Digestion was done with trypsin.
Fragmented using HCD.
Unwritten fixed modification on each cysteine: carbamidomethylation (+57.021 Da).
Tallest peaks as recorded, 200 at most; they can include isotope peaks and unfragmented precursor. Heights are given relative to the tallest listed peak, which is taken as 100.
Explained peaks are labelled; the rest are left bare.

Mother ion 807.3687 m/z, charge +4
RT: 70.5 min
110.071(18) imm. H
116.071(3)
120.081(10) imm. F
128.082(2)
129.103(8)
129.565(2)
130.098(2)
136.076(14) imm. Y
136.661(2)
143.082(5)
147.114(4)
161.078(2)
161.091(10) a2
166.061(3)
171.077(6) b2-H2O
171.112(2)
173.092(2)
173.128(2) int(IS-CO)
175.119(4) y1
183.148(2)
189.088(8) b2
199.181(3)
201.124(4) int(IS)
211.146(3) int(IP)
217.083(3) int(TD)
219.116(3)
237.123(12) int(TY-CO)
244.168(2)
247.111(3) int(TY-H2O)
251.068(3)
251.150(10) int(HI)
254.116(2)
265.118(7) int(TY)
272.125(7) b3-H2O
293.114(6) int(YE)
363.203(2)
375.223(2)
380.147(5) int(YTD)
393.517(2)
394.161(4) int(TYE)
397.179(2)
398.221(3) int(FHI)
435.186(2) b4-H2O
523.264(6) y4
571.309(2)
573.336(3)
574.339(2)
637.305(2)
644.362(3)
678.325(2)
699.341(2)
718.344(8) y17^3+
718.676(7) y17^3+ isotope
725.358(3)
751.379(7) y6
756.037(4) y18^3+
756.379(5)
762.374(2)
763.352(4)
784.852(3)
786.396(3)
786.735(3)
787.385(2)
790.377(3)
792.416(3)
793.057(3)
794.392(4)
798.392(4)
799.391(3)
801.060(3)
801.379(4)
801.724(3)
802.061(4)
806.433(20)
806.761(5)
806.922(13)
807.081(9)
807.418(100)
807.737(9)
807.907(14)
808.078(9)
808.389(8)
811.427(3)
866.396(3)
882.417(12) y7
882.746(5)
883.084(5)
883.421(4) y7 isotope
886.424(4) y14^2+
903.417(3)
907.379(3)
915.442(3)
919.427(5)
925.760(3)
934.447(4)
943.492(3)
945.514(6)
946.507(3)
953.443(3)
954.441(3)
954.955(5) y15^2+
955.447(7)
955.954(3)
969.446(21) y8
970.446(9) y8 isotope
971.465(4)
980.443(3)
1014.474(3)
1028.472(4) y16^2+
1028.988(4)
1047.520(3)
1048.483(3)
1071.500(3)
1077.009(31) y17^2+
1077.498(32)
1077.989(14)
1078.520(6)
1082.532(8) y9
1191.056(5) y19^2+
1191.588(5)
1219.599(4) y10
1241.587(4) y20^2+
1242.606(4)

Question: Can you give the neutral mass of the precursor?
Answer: 3225.446 Da, from (m/z − 1.00728) × 4.

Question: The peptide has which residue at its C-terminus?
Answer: R = arginine.

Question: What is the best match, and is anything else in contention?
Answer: TSTYEYTDIPFHNQYFHISMLDYNAR (almost certain, 99%)

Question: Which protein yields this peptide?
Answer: Noelin-3 (OLFM3, Q96PB7, Homo sapiens), residues 424 to 449; the same sequence is also encoded elsewhere (other genes: 1).

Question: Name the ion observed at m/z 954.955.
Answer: The peak at m/z 954.955 is the ion y15^2+, which here means the last 15 residues (HNQYFHISMLDYNAR), charge 2+.